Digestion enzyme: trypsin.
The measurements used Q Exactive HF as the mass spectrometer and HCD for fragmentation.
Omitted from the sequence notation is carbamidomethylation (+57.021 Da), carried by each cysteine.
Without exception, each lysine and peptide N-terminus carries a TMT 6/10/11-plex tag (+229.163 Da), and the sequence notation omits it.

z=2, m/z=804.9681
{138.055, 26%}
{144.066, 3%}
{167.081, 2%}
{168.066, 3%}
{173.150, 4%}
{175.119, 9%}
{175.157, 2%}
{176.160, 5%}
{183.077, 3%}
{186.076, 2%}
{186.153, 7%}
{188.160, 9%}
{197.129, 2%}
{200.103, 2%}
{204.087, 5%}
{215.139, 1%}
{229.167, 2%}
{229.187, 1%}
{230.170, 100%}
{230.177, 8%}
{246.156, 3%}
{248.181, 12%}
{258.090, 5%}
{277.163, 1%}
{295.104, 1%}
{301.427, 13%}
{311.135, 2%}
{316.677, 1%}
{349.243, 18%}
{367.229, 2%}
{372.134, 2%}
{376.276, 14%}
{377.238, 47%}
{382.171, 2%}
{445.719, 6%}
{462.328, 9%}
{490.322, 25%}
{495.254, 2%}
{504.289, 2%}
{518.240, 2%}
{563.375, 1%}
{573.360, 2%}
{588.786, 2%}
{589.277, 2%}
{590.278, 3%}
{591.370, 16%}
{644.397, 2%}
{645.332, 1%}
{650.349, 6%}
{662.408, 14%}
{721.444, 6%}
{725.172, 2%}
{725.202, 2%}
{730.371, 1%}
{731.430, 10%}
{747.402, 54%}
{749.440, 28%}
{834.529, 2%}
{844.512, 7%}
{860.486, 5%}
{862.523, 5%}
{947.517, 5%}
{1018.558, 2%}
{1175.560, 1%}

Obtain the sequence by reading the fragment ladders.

The precursor ion (m/z 804.9681, charge 2+) has a neutral mass of 1607.922 Da.

From a start of water plus a proton (19.018), the y ions read from the C-terminal end:
y1 376.276: +357.258 = K(+229.16)
y3 650.349: +274.073 = maybe C(+57.02) + N; order not shown
y4 747.402: +97.053 = P
y5 860.486: +113.084 = L/I
y6 947.517: +87.031 = S
y7 1018.558: +71.041 = A
Difference between MH+ and the last y ion: 590.37 = a gap, not read here

b series, reading in from the N-terminus, initial value a proton (1.007):
b1 377.238: +376.231 = F with the terminal +229.16
b2 490.322: +113.084 = L/I
b3 591.370: +101.048 = T
b4 662.408: +71.038 = A
b5 749.440: +87.032 = S
b6 862.523: +113.083 = L/I

So far the sequence reads FLTASLP[274.073]K, with masses in place of the unread parts. Leu and Ile weigh the same, so both are written L.

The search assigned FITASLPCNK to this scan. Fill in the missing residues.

274.073 Da is C(+57.02)N, whose residues add up to 274.074.
Its calculated mass is 1607.911 Da, and the precursor gives 1607.922.

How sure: 99%
Fragment matches: internal IT-H2O (197.13) | internal IT (215.14) | whole tag (230.17) | internal PC (258.09) | a1 (349.24) | internal PCN (372.13) | y1 (376.28) | b1 (377.24) | a2 (462.33) | b2 (490.32) | a3 (563.38) | b3-H2O (573.36) | b3 (591.37) | b4-H2O (644.40) | y3 (650.35) | b4 (662.41) | a5 (721.44) | y4-NH3 (730.37) | b5-H2O (731.43) | y4 (747.40) | b5 (749.44) | a6 (834.53) | b6-H2O (844.51) | y5 (860.49) | b6 (862.52) | y6 (947.52) | y7 (1018.56)